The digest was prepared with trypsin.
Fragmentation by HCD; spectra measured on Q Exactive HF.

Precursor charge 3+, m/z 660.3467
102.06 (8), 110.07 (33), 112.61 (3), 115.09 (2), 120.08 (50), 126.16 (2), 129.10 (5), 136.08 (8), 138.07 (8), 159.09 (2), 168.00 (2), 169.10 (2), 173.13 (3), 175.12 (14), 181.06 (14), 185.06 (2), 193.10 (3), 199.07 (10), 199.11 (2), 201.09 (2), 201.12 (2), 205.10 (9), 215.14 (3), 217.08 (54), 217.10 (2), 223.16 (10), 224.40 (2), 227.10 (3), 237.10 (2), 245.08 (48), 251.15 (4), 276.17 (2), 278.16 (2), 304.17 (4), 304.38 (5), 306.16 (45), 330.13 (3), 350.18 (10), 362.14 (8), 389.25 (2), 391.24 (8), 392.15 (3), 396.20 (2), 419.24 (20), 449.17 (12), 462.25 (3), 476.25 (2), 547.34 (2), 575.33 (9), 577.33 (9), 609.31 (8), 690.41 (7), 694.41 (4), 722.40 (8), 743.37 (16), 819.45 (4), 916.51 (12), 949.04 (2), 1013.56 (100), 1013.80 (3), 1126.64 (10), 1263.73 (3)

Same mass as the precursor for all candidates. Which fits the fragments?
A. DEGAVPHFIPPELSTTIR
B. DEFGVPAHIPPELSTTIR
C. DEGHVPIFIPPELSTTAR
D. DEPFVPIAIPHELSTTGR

B (DEFGVPAHIPPELSTTIR).

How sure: high
Matched peaks: y9 (1013.56); a2 (217.08); F immonium (120.08); b2 (245.08); internal PAH (306.16); H immonium (110.07); internal PAHI (419.24); y1 (175.12); y8 (916.51); b4 (449.17); internal HI-CO (223.16); y10 (1126.64); internal FG (205.10); y5 (577.33); E immonium (102.06); y6 (690.41); internal FGV (304.17); internal HI (251.15); y7 (819.45); internal TI (215.14); b3 (392.15); internal PE (227.10); internal LS-CO (173.13); internal LS (201.12); internal PE-CO (199.11); y3 (389.25); internal PA (169.10)